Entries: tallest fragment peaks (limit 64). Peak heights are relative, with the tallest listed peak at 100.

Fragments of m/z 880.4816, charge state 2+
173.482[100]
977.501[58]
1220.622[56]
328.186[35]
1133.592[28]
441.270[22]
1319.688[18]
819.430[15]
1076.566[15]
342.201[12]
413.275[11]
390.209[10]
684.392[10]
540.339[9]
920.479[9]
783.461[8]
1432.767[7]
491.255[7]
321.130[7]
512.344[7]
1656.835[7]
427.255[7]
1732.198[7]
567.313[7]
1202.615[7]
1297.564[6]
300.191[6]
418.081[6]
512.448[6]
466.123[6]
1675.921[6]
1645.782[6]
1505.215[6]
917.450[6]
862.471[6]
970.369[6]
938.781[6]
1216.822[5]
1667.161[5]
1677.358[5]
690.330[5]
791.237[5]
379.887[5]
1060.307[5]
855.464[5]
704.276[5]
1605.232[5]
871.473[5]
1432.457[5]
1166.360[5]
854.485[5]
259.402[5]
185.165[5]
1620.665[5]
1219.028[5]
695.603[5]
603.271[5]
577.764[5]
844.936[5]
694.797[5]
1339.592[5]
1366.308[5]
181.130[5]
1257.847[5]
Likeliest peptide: VDILVSGVGTGGTITGTGR
Probability correct: 0.99
Molecular formula: C74H130N22O27
Calculated monoisotopic mass: 1758.9476 Da
Error: +0.6 ppm
Intensity explained: 52%
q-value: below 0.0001
Precursor neutral mass: 1758.949 Da
Residues whose order the peaks leave open: V1-I3, G11-I14, G16-R19
Explained peaks: [(300.191, "a3"), (328.186, "b3"), (342.201, "int(DIL)"), (390.209, "y4"), (413.275, "a4"), (441.270, "b4"), (491.255, "y5"), (512.344, "a5"), (540.339, "b5"), (684.392, "b7"), (783.461, "b8"), (819.430, "y9"), (871.473, "parent-H2O++"), (920.479, "y10"), (977.501, "y11"), (1076.566, "y12"), (1133.592, "y13"), (1202.615, "y14-H2O"), (1220.622, "y14"), (1319.688, "y15"), (1432.767, "y16")]

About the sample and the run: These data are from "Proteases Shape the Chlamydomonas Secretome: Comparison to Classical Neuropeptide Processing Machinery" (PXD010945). Source species: Chlamydomonas reinhardtii. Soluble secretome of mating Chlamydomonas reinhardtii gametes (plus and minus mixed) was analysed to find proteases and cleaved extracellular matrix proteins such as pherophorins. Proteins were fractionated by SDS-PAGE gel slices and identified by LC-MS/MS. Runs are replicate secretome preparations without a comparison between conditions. Sample details: material: soluble secretome of mating gametes; extract: SDS-PAGE gel slice, tryptic digest. Cleavage enzyme: trypsin. Measured on Orbitrap Fusion (HCD).